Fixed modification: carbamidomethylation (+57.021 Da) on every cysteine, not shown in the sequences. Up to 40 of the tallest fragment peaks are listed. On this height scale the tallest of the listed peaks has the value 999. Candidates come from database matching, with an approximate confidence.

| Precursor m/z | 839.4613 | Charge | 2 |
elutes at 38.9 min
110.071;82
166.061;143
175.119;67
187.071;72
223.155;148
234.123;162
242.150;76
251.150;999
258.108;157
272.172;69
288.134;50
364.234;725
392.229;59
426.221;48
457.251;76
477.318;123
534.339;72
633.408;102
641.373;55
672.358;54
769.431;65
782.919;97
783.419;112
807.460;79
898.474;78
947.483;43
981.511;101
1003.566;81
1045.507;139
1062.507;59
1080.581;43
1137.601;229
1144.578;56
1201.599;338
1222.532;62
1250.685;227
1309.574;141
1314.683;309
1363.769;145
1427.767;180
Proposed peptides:
1. LHILGVM[Oxidation]EQAINAPR (high)
PTMs: oxidation on M7
Theoretical neutral mass: 1676.9032 Da
Share of listed intensity explained: 80%
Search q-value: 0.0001
Order not shown by the fragments: A10-I11, N12-A13
Annotated peaks:
- 175.119: y1
- 272.172: y2
- 457.251: y4
- 641.373: y6
- 769.431: y7
- 898.474: y8
- 1045.507: y9
- 1144.578: y10
- 1201.599: y11
- 1314.683: y12
- 1427.767: y13
- 782.919: y14++
- 251.150: b2
- 364.234: b3
- 477.318: b4
- 534.339: b5
- 633.408: b6
- 981.511: y9-CH4SO
- 1080.581: y10-CH4SO
- 1137.601: y11-CH4SO
- 1250.685: y12-CH4SO
- 1363.769: y13-CH4SO
- 223.155: a2
- 807.460: parent-CH4SO++
- 110.071: immonium H
- 783.419: y14++ M+1
Likely interfering peptide: DAALSCDQFFVNHR (2+, m/z 840.38): b2 187.071, b3 258.108, y3 426.221, y5 672.358, y7 947.483, y8 1062.507, y10 1309.574

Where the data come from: The peptides come from proteins digested with trypsin. Fragment spectra were generated by HCD and measured on Orbitrap Exploris 480.